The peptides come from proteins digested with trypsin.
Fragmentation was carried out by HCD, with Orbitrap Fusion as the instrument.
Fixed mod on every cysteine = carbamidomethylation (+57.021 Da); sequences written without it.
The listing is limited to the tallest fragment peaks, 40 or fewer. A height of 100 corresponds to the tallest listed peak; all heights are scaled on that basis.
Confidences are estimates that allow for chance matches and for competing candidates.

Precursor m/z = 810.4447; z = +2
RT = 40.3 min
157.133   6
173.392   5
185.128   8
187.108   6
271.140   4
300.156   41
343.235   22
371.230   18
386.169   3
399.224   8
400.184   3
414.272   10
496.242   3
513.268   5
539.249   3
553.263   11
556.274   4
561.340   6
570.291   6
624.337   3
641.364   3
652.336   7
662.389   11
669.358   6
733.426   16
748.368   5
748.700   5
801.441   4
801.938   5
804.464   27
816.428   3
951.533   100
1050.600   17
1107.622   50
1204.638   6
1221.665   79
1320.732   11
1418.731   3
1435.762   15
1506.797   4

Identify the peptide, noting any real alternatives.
{"IADVNGVFAATFAPVK": "99%"}

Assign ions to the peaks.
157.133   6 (a2)
173.392   5 (?)
185.128   8 (b2)
187.108   6 (?)
271.140   4 (internal VNG)
300.156   41 (b3)
343.235   22 (y3)
371.230   18 (a4)
386.169   3 (internal DVNG)
399.224   8 (b4)
400.184   3 (internal ADVN)
414.272   10 (y4)
496.242   3 (b5-17)
513.268   5 (b5)
539.249   3 (?)
553.263   11 (b6-17)
556.274   4 (?)
561.340   6 (y5)
570.291   6 (b6)
624.337   3 (?)
641.364   3 (a7)
652.336   7 (b7-17)
662.389   11 (y6)
669.358   6 (b7)
733.426   16 (y7)
748.368   5 (?)
748.700   5 (?)
801.441   4 (precursor-18^2+)
801.938   5 (precursor-17^2+)
804.464   27 (y8)
816.428   3 (b8)
951.533   100 (y9)
1050.600   17 (y10)
1107.622   50 (y11)
1204.638   6 (y12-17)
1221.665   79 (y12)
1320.732   11 (y13)
1418.731   3 (y14-17)
1435.762   15 (y14)
1506.797   4 (y15)